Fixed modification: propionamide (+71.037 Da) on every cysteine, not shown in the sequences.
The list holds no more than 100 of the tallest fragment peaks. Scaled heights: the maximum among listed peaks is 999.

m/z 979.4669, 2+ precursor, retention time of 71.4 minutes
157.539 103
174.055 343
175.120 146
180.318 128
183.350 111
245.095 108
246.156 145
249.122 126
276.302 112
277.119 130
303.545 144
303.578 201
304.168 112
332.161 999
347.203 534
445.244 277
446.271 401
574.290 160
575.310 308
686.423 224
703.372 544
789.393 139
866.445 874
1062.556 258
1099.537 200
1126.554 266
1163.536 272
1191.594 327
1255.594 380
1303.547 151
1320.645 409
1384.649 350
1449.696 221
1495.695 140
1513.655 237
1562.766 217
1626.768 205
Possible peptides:
* LW[Dioxidation]LEEEM[Oxidation]LYQEVTAR [good]
PTMs: dioxidation on W2 and oxidation on M7
Error: +2.7 ppm
Bond coverage: 12 of 14
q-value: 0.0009
Species: Bos taurus
Measured neutral mass: 1956.919 Da
Marked peaks: b2 at 332.161, y7 at 866.445, y6 at 703.372, y3 at 347.203, y11-CH4SO at 1320.645, y4 at 446.271, y10 at 1255.594, y11 at 1384.649, y10-CH4SO at 1191.594, y5 at 575.310, b3 at 445.244, y9 at 1126.554, y9-CH4SO at 1062.556, y13-CH4SO at 1562.766, y13 at 1626.768, b4 at 574.290, y1 at 175.120, y2 at 246.156, a2 at 304.168

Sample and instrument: The biological material was derived from Bos taurus. enzyme=trypsin. MS instrument: Q Exactive HF.